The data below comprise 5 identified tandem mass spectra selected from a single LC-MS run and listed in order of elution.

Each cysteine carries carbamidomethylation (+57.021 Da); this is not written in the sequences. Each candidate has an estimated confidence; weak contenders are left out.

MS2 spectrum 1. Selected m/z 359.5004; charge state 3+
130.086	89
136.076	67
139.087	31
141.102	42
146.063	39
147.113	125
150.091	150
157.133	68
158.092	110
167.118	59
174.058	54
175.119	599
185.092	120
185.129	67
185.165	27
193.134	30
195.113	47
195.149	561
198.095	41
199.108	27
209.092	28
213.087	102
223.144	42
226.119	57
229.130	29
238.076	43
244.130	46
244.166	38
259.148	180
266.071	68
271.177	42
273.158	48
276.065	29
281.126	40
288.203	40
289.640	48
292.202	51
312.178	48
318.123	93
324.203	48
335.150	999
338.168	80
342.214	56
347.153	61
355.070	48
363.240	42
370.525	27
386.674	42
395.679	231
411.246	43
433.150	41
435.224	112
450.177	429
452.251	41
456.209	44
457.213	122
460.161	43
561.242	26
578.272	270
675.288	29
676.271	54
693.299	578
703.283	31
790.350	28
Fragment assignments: y(1) +R 175.119, y(2) +C 335.150, y(3) +D 450.177, y(4) +K 578.272, y(4)^2+ 289.640, y(5) +D 693.299, y(5)^2+ 347.153, y(6) +P 790.350, y(6)^2+ 395.679, b(1) +(ac)-M 174.058, y(1)-NH3 158.092, y(2)-NH3 318.123, y(3)-NH3 433.150, y(4)-NH3 561.242, y(4)-NH3^2+ 281.126, y(5)-H2O 675.288, y(5)-NH3 676.271, y(6)-H2O^2+ 386.674, a(1) 146.063, a(2) 259.148, internal PD-CO 185.092, internal PD 213.087, internal DK 244.130, internal DC 276.065, internal PDKD 456.209
Sequence: (ac)-MLPDKDCR
Probability correct: 99%
Runners-up: none
Protein match: Cofilin-1 (CFL1, P23528); Position in protein: 74-81; Taxon: Homo sapiens

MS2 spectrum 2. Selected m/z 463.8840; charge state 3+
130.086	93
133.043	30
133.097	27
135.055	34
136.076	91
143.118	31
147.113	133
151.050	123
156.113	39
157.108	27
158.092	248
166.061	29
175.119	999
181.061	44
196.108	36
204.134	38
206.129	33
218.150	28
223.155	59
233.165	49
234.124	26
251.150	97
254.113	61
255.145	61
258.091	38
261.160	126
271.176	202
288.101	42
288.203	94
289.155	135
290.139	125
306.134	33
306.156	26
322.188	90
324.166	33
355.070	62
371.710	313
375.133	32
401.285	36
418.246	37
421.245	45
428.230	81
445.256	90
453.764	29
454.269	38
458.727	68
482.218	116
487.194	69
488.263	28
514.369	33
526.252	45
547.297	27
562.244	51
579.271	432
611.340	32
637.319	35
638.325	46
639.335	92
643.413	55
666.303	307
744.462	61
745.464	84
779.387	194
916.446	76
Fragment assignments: y(1) +R 175.119, y(2) +F 322.188, y(3) +C 482.218, y(4) +P 579.271, y(4)^2+ 290.139, y(5) +S 666.303, y(6) +L 779.387, y(7) +H 916.446, y(7)^2+ 458.727, b(2) +(ac)-NM 288.101, b(3) +S 375.133, b(5)^2+ +VH 306.134, y(1)-H2O 157.108, y(1)-NH3 158.092, y(4)-NH3 562.244, internal HL-CO 223.155, internal HL 251.150, internal PC 258.091, internal SVH-H2O 306.156, internal SVH 324.166, imm(C(cam)) 133.043
Sequence: (ac)-NMSVHLSPCFR
Probability correct: 99%
Runners-up: none
Protein match: Small ribosomal subunit protein uS17 (RPS11, P62280); Position in protein: 108-118; Taxon: Homo sapiens

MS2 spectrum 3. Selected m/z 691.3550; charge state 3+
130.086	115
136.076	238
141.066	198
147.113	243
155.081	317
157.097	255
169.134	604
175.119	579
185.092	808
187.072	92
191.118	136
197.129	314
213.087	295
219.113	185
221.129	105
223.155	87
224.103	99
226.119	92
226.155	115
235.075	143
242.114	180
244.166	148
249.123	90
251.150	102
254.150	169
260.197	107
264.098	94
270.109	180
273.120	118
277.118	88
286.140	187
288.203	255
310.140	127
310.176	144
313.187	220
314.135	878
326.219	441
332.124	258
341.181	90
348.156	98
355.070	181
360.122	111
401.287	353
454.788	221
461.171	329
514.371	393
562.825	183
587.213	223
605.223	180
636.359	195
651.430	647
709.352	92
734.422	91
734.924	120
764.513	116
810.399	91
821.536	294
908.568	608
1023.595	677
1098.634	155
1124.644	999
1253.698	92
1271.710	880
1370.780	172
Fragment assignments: y(1) +R 175.119, y(2) +L 288.203, y(3) +I 401.287, y(4) +I 514.371, y(5) +H 651.430, y(5)^2+ 326.219, y(6) +I 764.513, y(7) +G 821.536, y(8) +S 908.568, y(8)^2+ 454.788, y(9) +D 1023.595, y(10) +T 1124.644, y(10)^2+ 562.825, y(11) +F 1271.710, y(11)^2+ 636.359, y(12) +V 1370.780, y(13)^2+ +P 734.422, b(4) 461.171, b(6) +SG 605.223, y(11)-H2O 1253.698, b(6)-H2O 587.213, internal GP 155.081, internal PV-CO 169.134, internal GE 187.072, internal PV 197.129, internal FT-CO 221.129, internal IH-CO 223.155, internal SGP-H2O 224.103, internal SGP 242.114, internal FT 249.123, internal IH 251.150, internal GPV 254.150, internal SGPV 341.181, y(13)^2+ M+1 734.924
Sequence: (ac)-TGEMSGPVFTDSGIHIILR
Probability correct: 98%
Runners-up: none
Protein match: Peptidyl-prolyl cis-trans isomerase NIMA-interacting 1 (PIN1, Q13526); Position in protein: 143-161; Taxon: Homo sapiens

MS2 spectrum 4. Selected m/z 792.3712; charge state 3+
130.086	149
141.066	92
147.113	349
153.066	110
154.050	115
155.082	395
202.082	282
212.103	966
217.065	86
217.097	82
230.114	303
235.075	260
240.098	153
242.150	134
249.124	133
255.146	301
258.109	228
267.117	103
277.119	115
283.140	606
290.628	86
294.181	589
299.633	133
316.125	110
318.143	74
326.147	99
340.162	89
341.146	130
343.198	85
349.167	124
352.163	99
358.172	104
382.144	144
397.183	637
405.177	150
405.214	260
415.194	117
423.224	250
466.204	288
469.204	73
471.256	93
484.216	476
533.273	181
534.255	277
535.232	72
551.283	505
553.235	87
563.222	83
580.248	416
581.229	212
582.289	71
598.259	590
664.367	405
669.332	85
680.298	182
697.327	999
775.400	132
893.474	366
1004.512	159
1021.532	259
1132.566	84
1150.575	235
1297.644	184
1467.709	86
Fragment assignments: y(1) +K 147.113, y(2) +F 294.181, y(3) +E 423.224, y(4) +Q 551.283, y(5) +I 664.367, y(7) +TQ 893.474, y(8) +Q 1021.532, y(9) +E 1150.575, y(10) +F 1297.644, y(1)-NH3 130.086, y(3)-H2O 405.214, y(4)-H2O 533.273, y(4)-NH3 534.255, y(6)-NH3 775.400, y(8)-NH3 1004.512, y(9)-H2O 1132.566, b(2)-H2O 153.066, internal NSN 316.125, internal QTQ-H2O 340.162, internal TQI 343.198, internal QTQ 358.172, internal FEQ 405.177, internal NSNV 415.194, internal QTQI 471.256
Sequence: (ac)-AGGANSNVFSMFEQTQIQEFK
Probability correct: 90%
Runners-up: none
Protein match: Myosin regulatory light chain 2, ventricular/cardiac muscle isoform (MYL2, P10916); Position in protein: 10-30; Taxon: Homo sapiens

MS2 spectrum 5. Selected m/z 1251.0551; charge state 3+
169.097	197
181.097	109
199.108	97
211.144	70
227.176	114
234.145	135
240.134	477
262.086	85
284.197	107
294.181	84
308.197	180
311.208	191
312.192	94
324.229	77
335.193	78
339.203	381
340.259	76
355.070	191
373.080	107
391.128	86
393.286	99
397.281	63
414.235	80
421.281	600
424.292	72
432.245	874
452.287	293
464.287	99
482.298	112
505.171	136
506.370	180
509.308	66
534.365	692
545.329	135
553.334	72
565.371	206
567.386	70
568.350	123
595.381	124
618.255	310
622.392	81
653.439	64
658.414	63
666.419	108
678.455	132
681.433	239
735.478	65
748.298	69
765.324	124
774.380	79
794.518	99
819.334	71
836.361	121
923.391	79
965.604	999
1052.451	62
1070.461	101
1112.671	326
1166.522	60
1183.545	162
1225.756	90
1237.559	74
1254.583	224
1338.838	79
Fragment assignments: y(2) +SK 234.145, y(3) +T 335.193, y(4) +P 432.245, y(5) +I 545.329, y(6) +L 658.414, y(9) +PPL 965.604, y(10) +F 1112.671, y(11) +L 1225.756, y(12) +I 1338.838, b(2) +M(ox)N 262.086, b(3) +E 391.128, b(4) +N 505.171, b(5) +L 618.255, b(6) +F 765.324, b(7) +A 836.361, b(8) +S 923.391, b(9) +F 1070.461, b(10) +I 1183.545, b(11) +A 1254.583, y(4)-H2O 414.235, b(6)-NH3 748.298, b(7)-NH3 819.334, b(9)-H2O 1052.451, b(10)-NH3 1166.522, b(11)-NH3 1237.559, internal AP 169.097, internal PT-H2O 181.097, internal PT 199.108, internal LP 211.144, internal IL 227.176, internal PAA 240.134, internal ILG 284.197, internal PTI-H2O 294.181, internal PPL 308.197, internal PTI 312.192, internal PLL 324.229, internal GLPA 339.203, internal LII 340.259, internal ILGL 397.281, internal PPLL 421.281, internal PAAVL 452.287, internal PTILG 482.298, internal PPLLI 534.365, internal PAAVLI 565.371, internal PTILGL 595.381
Sequence: M(ox)NENLFASFIAPTILGLPAAVLIILFPPLLIPTSK
Probability correct: 98%
Runners-up: none
Protein match: ATP synthase F(0) complex subunit a (MT-ATP6, P00846); Position in protein: 1-35; Taxon: Homo sapiens

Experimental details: Organism: Homo sapiens. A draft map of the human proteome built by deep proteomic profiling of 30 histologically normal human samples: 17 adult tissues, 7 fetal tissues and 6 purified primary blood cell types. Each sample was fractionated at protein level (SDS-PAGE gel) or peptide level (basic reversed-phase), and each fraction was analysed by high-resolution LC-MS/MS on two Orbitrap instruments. Conditions of this sample: clinical group: histologically normal; time: fetal; material: heart; extract: SDS-PAGE gel protein fractionation; method: gel fractionation, LTQ Orbitrap Velos; fraction: 22. Digestion: trypsin. Precursors were fragmented using HCD.